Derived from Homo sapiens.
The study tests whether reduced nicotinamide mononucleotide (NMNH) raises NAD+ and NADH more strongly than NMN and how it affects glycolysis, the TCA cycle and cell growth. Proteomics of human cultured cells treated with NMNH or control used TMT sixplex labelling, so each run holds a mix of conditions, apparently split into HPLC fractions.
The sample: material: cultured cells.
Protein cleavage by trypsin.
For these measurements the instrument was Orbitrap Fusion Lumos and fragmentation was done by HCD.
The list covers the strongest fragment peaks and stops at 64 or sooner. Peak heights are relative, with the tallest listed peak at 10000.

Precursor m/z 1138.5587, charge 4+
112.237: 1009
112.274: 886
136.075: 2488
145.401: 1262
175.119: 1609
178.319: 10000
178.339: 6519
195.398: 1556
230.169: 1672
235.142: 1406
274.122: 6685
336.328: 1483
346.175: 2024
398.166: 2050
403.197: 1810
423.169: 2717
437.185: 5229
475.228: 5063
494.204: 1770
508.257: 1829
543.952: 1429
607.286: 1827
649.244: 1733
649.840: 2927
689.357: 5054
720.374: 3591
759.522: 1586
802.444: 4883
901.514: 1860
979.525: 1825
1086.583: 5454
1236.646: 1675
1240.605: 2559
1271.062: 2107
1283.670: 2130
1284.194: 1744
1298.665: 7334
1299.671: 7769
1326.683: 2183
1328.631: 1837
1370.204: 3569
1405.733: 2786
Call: LC(cam)YVALDFEQEMATAASSSSLEK(tmt)SYELPDGQVITIGNER [90%]
PTMs: carbamidomethylation on C2 and a TMT 6/10/11-plex tag on K23
Calculated monoisotopic mass: 4550.2036 Da
Explained intensity: 55%
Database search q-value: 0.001
Measured neutral mass: 4550.206 Da
Fragment assignments: y1 at 175.119; y4 at 475.228; y6 at 689.357; y7 at 802.444; y8 at 901.514; y10 at 1086.583; y12 at 1298.665; y12^2 at 649.840; b2 at 274.122; b3 at 437.185; b5 at 607.286; b6 at 720.374; int. PDGQ at 398.166; int. C(cam)YV at 423.169; int. C(cam)YVA at 494.204; Imm-Y at 136.075; whole tag at 230.169; y12 iso1 at 1299.671